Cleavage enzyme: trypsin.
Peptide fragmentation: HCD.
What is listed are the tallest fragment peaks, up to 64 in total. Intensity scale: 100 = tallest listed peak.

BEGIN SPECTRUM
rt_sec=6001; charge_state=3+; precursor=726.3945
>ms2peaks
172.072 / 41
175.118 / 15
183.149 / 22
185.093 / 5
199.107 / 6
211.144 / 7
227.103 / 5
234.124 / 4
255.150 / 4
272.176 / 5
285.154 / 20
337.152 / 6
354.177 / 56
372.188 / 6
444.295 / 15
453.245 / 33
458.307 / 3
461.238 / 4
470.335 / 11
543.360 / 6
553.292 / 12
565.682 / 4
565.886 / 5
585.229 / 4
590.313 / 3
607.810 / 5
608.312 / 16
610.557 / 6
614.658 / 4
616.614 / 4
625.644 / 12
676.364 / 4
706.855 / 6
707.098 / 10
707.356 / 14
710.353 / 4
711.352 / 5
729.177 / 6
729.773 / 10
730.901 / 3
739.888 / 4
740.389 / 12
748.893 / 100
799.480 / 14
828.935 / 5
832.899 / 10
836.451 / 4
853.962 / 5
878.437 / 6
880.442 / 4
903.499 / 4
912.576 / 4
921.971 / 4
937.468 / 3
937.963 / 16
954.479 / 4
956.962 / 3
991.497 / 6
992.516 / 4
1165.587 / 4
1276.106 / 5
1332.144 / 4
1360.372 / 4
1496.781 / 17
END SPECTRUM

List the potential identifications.
(+43.01)-QLSVPIPGGSNGDIQQVGVIR (confidence 99%)

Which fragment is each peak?
| m/z | ion |
|---|---|
| 172.07 | b1 |
| 175.12 | y1 |
| 183.15 | int. PI-CO |
| 211.14 | int. PI |
| 285.15 | b2 |
| 354.18 | b3-H2O |
| 372.19 | b3 |
| 444.30 | y4 |
| 453.25 | b4-H2O |
| 543.36 | y5 |
| 739.89 | y15-H2O++ |
| 740.39 | y15-NH3++ |
| 748.89 | y15++ |
| 799.48 | y7 |
| 853.96 | y17++ |
| 903.50 | y18++ |
| 1496.78 | y15 |